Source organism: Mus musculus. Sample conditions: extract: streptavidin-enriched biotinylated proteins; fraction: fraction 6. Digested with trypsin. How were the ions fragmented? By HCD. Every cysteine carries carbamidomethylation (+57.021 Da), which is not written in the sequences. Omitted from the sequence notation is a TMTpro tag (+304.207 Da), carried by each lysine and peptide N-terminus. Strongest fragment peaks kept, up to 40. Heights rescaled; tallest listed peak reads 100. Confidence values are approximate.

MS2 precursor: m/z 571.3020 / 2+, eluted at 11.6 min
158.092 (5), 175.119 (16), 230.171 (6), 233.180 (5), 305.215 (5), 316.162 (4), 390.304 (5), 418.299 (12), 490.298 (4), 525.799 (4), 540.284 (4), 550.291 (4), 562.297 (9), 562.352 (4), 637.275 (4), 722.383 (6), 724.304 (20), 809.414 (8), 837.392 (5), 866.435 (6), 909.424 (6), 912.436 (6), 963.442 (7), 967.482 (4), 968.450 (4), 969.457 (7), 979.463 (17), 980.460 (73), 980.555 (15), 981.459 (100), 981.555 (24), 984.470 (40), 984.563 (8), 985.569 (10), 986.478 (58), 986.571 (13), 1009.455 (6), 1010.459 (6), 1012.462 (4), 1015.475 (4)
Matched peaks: 175.119: y1 +R, 637.275: y6, 724.304: y7 +S, 418.299: b1 +I, 562.352: b3 +SG, 722.383: b4 +C, 809.414: b5 +S, 866.435: b6 +G, 967.482: b7 +T, 158.092: y1-NH3, 316.162: y3-NH3, 390.304: a1, 562.297: prec-H2O++, 305.215: whole tag
Top candidate: ISGCSGTR (confident, 99%)
Formula: C39[13C]7H81N13[15N]2O16S; Calculated mass: 1140.5882 Da; Matched intensity: 20%; Backbone bonds with an ion: 7 of 7; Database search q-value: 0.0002; Protein match: 5-oxoprolinase (Oplah, Q8K010); Position in protein: 907-914; Observed mass: 1140.589 Da; Order not fixed by the main ion series: none